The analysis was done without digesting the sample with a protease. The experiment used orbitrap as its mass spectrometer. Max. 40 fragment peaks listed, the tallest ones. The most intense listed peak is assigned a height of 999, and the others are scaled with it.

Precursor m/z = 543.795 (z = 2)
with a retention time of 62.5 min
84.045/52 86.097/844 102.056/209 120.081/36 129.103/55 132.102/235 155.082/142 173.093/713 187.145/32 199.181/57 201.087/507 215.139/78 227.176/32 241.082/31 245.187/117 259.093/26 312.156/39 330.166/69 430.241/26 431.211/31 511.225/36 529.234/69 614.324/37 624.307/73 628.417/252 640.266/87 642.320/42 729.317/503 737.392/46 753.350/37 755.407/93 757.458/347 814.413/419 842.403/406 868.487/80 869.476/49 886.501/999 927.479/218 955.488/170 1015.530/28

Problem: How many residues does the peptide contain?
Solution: 9 residues in total.

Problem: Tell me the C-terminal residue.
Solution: L/I = leucine or isoleucine.

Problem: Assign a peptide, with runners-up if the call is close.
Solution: AEEENRLLI
How sure: confident, 99%

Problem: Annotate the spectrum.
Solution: 132.102 is y1 +I, 245.187 is y2 +L, 628.417 is y5 +NRL, 757.458 is y6 +E, 886.501 is y7 +E, 201.087 is b2 +AE, 729.317 is b6, 842.403 is b7 +L, 955.488 is b8 +L, 227.176 is y2-H2O, 868.487 is y7-H2O, 869.476 is y7-NH3, 173.093 is a2, 814.413 is a7, 241.082 is int. EE-H2O, 259.093 is int. EE, 529.234 is int. EENR, 84.045 is immonium E-H2O, 86.097 is immonium L/I, 102.056 is immonium E